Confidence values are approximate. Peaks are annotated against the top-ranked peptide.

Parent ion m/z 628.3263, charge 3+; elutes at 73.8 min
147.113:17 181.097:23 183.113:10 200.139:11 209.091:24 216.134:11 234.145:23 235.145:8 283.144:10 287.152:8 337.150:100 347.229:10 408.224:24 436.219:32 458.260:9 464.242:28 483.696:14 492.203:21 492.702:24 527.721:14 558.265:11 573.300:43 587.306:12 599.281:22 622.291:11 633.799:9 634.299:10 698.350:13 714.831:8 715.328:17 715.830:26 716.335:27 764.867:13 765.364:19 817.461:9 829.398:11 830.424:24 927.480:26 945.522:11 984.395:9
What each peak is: 573.300 -> y5 | 287.152 -> y5++ | 558.265 -> b4 | 436.219 -> y8-NH3++
Candidates, best first:
#1 KWENPVLGADSLPDSVR (0.60)
Neutral mass: 1881.957 Da

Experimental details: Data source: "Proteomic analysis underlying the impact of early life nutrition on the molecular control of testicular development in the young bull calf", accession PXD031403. Organism of origin: Bos taurus. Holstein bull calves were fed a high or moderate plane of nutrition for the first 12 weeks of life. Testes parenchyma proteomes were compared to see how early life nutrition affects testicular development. Sample conditions: material: testes parenchyma. The digestion used trypsin. Instrument used: Q Exactive. Fragmentation used: HCD.